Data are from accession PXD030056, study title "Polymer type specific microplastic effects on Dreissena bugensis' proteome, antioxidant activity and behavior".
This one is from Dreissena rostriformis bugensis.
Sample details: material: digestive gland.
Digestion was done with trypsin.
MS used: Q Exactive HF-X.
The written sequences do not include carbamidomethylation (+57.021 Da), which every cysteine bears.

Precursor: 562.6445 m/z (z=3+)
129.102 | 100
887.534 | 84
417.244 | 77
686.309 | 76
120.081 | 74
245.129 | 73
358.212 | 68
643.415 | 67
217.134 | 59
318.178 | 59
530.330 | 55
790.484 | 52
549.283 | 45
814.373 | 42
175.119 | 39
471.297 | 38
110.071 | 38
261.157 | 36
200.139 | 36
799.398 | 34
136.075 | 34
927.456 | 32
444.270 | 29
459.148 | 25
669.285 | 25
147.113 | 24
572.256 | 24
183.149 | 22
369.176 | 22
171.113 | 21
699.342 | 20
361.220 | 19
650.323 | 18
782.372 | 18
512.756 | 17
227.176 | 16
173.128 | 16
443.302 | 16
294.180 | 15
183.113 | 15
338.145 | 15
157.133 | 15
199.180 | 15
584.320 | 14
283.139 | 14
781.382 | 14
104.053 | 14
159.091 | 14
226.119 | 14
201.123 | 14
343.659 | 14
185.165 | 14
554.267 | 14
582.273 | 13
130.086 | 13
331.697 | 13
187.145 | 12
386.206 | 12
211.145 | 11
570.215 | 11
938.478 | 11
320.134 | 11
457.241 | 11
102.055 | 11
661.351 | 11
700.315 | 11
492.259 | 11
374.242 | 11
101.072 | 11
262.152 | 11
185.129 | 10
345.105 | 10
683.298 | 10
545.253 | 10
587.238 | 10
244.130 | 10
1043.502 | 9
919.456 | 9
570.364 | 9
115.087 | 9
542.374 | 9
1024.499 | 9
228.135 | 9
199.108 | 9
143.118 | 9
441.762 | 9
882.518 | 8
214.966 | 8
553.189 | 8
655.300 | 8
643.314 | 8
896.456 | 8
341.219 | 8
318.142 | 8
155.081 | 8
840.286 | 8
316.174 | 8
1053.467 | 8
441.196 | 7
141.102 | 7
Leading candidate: VKNDDNIPFLLVGNK - confident
Modified residues: none | Mass error: -1.9 ppm | Cleavages seen: 10 of 14 | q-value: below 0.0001 | From protein: small monomeric GTPase (DPMN_059928, A0A9D4C4B5) | Position in protein: 113-127
Fragment ions:
m/z 120.081: immonium F
m/z 129.102: y1-H2O
m/z 130.086: y1-NH3
m/z 147.113: y1
m/z 211.145: b2-NH3
m/z 244.130: y2-NH3
m/z 261.157: y2
m/z 318.178: y3
m/z 343.659: b6^2
m/z 345.105: int. NDD
m/z 358.212: int. IPF
m/z 374.242: int. FLL
m/z 417.244: y4
m/z 444.270: y8^2
m/z 457.241: b4
m/z 459.148: int. NDDN
m/z 471.297: int. IPFL
m/z 530.330: y5
m/z 570.364: int. PFLLV
m/z 643.415: y6
m/z 669.285: b6-NH3
m/z 686.309: b6
m/z 781.382: b7-H2O
m/z 782.372: b7-NH3
m/z 790.484: y7
m/z 799.398: b7
m/z 887.534: y8
m/z 896.456: b8